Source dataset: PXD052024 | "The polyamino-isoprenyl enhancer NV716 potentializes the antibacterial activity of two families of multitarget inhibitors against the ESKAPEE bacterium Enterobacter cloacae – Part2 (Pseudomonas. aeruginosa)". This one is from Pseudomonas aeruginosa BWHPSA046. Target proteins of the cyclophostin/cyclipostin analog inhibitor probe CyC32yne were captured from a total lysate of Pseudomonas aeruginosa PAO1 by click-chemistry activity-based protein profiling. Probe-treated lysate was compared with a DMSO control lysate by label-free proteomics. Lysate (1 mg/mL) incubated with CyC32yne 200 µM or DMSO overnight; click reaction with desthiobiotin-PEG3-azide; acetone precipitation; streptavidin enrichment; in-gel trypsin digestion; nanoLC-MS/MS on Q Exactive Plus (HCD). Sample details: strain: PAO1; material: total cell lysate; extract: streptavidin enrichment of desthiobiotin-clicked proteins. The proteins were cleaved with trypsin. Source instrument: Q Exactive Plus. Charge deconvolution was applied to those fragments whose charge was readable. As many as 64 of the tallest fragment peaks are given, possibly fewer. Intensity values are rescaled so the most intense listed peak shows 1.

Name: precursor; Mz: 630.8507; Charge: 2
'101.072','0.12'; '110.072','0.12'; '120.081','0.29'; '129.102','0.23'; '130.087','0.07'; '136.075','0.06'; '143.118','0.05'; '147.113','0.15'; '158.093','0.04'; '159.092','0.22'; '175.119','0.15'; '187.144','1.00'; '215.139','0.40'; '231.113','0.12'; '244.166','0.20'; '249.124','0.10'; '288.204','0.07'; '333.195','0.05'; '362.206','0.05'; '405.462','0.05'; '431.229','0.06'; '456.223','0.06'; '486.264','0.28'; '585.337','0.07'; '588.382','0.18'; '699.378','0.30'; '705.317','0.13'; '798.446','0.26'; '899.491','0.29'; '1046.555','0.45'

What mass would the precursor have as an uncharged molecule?
The m/z less the proton mass (1.00728), all multiplied by 2, is 1259.687 Da.

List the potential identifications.
TLFTVNVGGQPK
Estimated confidence: firm, 99%

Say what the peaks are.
{"immonium Q": 101.072, "immonium F": 120.081, "y1-H2O": 129.102, "y1-NH3": 130.087, "y1": 147.113, "a2": 187.144, "b2": 215.139, "int(FT-H2O)": 231.113, "y2": 244.166, "int(FT)": 249.124, "b3": 362.206, "y5": 486.264, "y6": 585.337, "y7": 699.378, "y8": 798.446, "y9": 899.491, "y10": 1046.555}